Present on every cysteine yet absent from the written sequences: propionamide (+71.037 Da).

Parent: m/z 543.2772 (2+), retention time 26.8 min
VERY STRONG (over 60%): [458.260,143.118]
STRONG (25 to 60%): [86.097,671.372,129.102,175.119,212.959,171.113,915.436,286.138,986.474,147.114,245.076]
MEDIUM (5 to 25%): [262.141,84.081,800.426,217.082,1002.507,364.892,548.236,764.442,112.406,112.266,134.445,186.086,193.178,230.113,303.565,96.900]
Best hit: VADEGGVPVDK (confidence 0.99)
PTMs: none
Chemical formula: C46H76N12O18
Calculated mass: 1084.5401 Da
Precursor mass error: -0.2 ppm
Share of listed intensity explained: 63%
Backbone bonds with an ion: 7 of 10
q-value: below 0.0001
Protein match: WD repeat-containing protein 81 (WDR81, A0A3S5ZPK5)
Position in protein: 1127-1137
Measured neutral mass: 1084.540 Da
Peak annotations:
  84.081 imm(K-NH3)
  129.102 y1-H2O
  143.118 a2
  147.114 y1
  171.113 b2
  217.082 int(DE-CO)
  245.076 int(DE)
  262.141 y2
  286.138 b3
  458.260 y4
  671.372 y7
  800.426 y8
  915.436 y9
  986.474 y10

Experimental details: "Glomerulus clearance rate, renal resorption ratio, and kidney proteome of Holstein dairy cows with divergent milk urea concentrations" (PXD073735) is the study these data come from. The material is from Bos taurus. Experimental condition: strain: German Holstein; material: kidney cortex and medulla; medium: total mixed ration, 15% crude protein. Enzymatic digestion was performed using trypsin. The spectra were recorded on Q Exactive HF.